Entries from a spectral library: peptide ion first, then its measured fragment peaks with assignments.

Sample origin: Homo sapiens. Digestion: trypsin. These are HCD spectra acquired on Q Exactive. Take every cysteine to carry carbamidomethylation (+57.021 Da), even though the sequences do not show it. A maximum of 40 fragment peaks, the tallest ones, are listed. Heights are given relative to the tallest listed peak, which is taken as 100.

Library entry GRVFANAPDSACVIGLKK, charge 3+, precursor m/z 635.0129
101.071 9
110.072 10
129.102 28 y1-H2O
136.076 9
147.113 15 y1
183.113 11
187.144 9
200.139 11
201.123 11
209.092 9
213.087 14
275.207 10 y2
336.184 9
337.150 69
408.223 15
436.218 11
445.312 17 y4
531.303 11 b5
537.765 100
558.396 16 y5
594.318 24
594.827 14
644.831 11
645.345 49 b6
657.465 11 y6
688.387 35 a7
709.369 9
716.382 56 b7
726.362 44
772.381 12
775.895 10
817.495 22 y7
888.533 9 y8
928.466 10 b9
975.564 14 y9
977.471 21
1040.506 10
1074.522 64
1090.591 18 y10
1187.641 27 y11
ID confidence: 99%

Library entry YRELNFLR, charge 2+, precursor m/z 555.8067
102.055 10 immonium E
120.081 9 immonium F
129.102 6
136.075 24 immonium Y
175.119 36 y1
185.092 6
213.087 25
229.100 24
246.156 16
256.129 6
266.113 6
284.124 24
302.084 9
303.145 11 b2-NH3
307.143 14
319.111 54
323.134 7
341.145 19
359.240 17
415.168 8
432.194 40
438.161 14
456.171 100
460.190 6
465.148 6
488.282 27 LNFL internal
547.293 10 parent-NH3²⁺
549.314 6 y4
566.241 6
651.344 80
662.397 10 y5
676.340 10 b5
724.309 11
764.428 12
791.439 22 y6
795.413 10 a6
823.407 19 b6
908.498 11 a7
930.513 7 y7-NH3
936.492 11 b7
ID confidence: 99%

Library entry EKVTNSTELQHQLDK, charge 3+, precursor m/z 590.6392
110.071 31 immonium H
129.102 100 y1-H2O
130.086 13 y1-NH3
147.113 21 y1
173.128 11 VT-CO internal
175.119 21
181.108 10
201.123 8 VT internal
209.103 28
222.124 13
240.134 53 b2-H2O
262.140 15 y2
290.161 8
321.192 8
339.203 15 b3-H2O
357.213 16 b3
489.289 11
503.282 12 y4
573.257 11
581.313 9
584.635 20 parent-H2O³⁺
599.806 14 y10²⁺
640.341 30 y5
656.827 16 y11²⁺
698.841 9 y12-NH3²⁺
707.351 32 y12²⁺
735.387 13
751.372 9 y6-NH3
756.885 22 y13²⁺
768.399 15 y6
773.412 8
849.476 8
874.462 25
881.482 21 y7
973.530 39
979.494 9
1010.524 16 y8
1044.567 23
1111.572 12 y9
1198.606 12 y10
ID confidence: 99%

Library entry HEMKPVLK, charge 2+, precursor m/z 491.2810
110.071 100 immonium H
129.102 60 y1-H2O
130.086 28 y1-NH3
147.113 45 y1
169.133 9 PV-CO internal
175.119 8
197.128 11 PV internal
200.175 12
239.114 22 a2
246.108 11
249.098 14 b2-H2O
260.197 29 y2
267.108 53 b2
303.202 10
310.212 9 PVL internal
317.182 15
345.176 6
347.688 20
361.685 10 b6²⁺
377.193 10
380.138 15 b3-H2O
398.149 11 b3
404.230 46
405.187 19
418.227 8 b7²⁺
427.232 7
434.216 8
438.307 7 y4-H2O
456.317 39 y4
462.209 14
473.270 9
482.275 7 parent-H2O²⁺
526.243 16 b4
584.412 7 y5
639.328 7
715.452 28 y6
722.364 20 b6
755.341 9
835.447 15 b7
844.494 33 y7
ID confidence: 99%

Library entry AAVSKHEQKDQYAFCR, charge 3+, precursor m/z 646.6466
110.071 12 immonium H
115.087 41 a2
129.102 49
143.081 42 b2
175.119 15 y1
197.128 14
216.134 36 SK internal
231.123 13
242.150 16 b3
267.108 16 HE internal
329.181 11 b4
335.149 10 y2
482.215 27 y3
490.268 17 b9²⁺
538.778 13 b10-H2O²⁺
544.252 11 y8²⁺
547.782 16 b10²⁺
553.253 66 y4
566.265 18 y13³⁺
576.326 17 b6-H2O
599.286 32 y14³⁺
611.809 11 b11²⁺
622.967 27 y15³⁺
640.972 22 parent-NH3³⁺
663.795 13 y10-H2O²⁺
716.316 74 y5
723.378 15 b7
732.819 13 y11-NH3²⁺
741.330 100 y11²⁺
805.376 22 y12²⁺
827.347 22 y6-NH3
840.384 15 y13-NH3²⁺
844.374 63 y6
848.893 82 y13²⁺
851.435 11 b8
898.428 48 y14²⁺
959.400 72 y7
1087.496 21 y8
1215.553 22 y9
1344.597 18 y10
ID confidence: 99%

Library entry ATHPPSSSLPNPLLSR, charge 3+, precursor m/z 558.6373
110.071 24 immonium H
120.081 18
129.102 34
136.075 42
143.118 21
147.112 12
167.081 9
175.119 17 y1
184.108 12 PN-CO internal
187.144 9
212.103 39 PN internal
249.159 14
270.181 11
293.189 15 y5²⁺
310.151 8 b3
375.234 14 y3
398.736 13 y7²⁺
438.197 10
488.318 10 y4
513.276 10
541.297 9
551.279 11
585.370 100 y5
626.360 8
648.301 8
648.369 20
699.414 22 y6
710.381 11
746.366 9
747.346 27 b8-H2O
758.380 10
759.382 10
765.350 20 b8
796.465 66 y7
797.376 9
846.439 15
850.441 10 a9
860.424 21 b9-H2O
878.434 22 b9
896.447 12
ID confidence: 99%